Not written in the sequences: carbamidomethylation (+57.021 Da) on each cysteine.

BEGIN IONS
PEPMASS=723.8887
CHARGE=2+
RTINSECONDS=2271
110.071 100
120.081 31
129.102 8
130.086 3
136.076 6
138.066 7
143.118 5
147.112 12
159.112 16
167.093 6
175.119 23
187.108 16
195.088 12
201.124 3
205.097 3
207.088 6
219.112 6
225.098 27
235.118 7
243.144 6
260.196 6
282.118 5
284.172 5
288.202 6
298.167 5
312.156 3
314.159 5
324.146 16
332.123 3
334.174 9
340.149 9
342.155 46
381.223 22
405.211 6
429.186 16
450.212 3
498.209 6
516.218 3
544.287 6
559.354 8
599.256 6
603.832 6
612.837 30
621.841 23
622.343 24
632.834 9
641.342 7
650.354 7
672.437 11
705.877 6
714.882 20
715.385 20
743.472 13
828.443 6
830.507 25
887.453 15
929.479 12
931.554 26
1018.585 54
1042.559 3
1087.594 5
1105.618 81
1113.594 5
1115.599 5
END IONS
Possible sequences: {"FGHSSTSALSAILR": "99%"}
Error: +0.1 ppm
Backbone bonds with an ion: 11 of 13
Source protein: E3 ubiquitin-protein ligase HUWE1 (HUWE1, Q7Z6Z7)
Protein positions: 3113-3126
Species: Homo sapiens
Precursor neutral mass: 1445.763 Da
Stretches of unproven order: S10-I12
Peak labels: 110.07 is imm H | 120.08 is imm F | 167.09 is internal-GH-CO | 175.12 is y1 | 195.09 is internal-GH | 201.12 is internal-LS | 205.10 is b2 | 207.09 is internal-HS-H2O | 225.10 is internal-HS | 282.12 is internal-GHS | 288.20 is y2 | 314.16 is a3 | 324.15 is b3-H2O | 342.16 is b3 | 429.19 is b4 | 498.21 is b5-H2O | 516.22 is b5 | 559.35 is y5 | 599.26 is b6-H2O | 612.84 is y12-H2O^2 | 621.84 is y12^2 | 622.34 is y12^2 M+1 | 641.34 is y13-H2O^2 | 650.35 is y13^2 | 672.44 is y6 | 714.88 is precursor-H2O^2 | 715.39 is precursor-H2O^2 M+1 | 743.47 is y7 | 830.51 is y8 | 931.55 is y9 | 1018.59 is y10 | 1105.62 is y11

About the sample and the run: The material is from Homo sapiens. Recorded for this sample: run type: fraction series; strain: HCCLM3; material: cells; health: hepatocellular carcinoma; method: Q Exactive, data-dependent LC-MS/MS. Peptides were fragmented with HCD.